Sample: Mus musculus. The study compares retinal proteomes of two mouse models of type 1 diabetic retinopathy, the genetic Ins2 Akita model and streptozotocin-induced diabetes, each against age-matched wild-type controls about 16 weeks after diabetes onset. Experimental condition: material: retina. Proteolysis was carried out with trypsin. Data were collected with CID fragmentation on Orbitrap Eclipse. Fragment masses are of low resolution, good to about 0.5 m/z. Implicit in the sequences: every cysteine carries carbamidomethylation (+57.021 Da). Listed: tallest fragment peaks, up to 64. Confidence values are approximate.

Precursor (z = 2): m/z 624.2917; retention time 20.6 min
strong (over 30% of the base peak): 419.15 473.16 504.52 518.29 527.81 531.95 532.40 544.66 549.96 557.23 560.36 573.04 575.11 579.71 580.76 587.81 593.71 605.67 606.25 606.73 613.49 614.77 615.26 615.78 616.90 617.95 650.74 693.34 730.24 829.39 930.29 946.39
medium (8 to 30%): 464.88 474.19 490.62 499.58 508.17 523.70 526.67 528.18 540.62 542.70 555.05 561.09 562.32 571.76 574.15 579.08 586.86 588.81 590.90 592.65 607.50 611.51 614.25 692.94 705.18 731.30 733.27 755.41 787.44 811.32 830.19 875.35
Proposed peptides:
* DGEAEEVVTNGK (very high, 99%)
Mods: none | Monoisotopic mass: 1246.5677 Da | Precursor error: +0.9 ppm | Bonds covered: 5 of 11 | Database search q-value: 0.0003 | Taxon: Mus musculus | Observed mass: 1246.569 Da
Fragment matches: 419.15 (y4) | 518.29 (y5) | 875.35 (y8) | 946.39 (y9) | 730.24 (b7) | 829.39 (b8) | 930.29 (b9) | 811.32 (b8-H2O) | 615.26 (p-H2O++) | 731.30 (b7 13C) | 830.19 (b8 13C)